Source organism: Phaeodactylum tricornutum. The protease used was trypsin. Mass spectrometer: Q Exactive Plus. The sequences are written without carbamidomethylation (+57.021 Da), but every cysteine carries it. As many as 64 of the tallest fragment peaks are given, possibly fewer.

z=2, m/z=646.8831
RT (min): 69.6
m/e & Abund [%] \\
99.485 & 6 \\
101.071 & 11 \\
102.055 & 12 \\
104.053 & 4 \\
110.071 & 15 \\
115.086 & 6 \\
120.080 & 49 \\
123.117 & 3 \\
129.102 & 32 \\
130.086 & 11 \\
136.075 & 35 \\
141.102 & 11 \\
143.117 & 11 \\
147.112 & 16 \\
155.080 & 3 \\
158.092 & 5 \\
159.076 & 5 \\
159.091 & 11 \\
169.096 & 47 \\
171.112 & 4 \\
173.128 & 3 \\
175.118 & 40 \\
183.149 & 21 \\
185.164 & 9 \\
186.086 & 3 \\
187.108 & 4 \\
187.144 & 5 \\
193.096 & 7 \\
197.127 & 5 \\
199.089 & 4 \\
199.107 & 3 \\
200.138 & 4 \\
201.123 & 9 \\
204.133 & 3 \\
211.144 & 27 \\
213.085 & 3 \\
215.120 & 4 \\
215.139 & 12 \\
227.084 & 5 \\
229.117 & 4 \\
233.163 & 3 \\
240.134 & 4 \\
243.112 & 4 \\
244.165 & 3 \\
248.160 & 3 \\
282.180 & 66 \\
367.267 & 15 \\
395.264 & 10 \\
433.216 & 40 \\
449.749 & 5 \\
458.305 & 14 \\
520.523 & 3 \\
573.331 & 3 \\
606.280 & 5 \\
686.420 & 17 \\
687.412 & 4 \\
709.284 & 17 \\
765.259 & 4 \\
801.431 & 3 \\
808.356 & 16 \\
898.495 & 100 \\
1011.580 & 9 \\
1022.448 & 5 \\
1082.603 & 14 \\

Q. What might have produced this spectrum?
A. LPALPDLDAVIR
How sure: 99%

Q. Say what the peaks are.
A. y1 +R 175.118, y4 +AVI 458.305, y5 +D 573.331, y6 +L 686.420, y7 +D 801.431, y8 +P 898.495, y8++ 449.749, y9 +L 1011.580, y10 +A 1082.603, b2 +LP 211.144, b3 +A 282.180, b4 +L 395.264, y1-NH3 158.092, a2 183.149, a4 367.267

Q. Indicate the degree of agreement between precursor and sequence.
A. The m/z calculates to 646.8823, so the error is +1.3 ppm.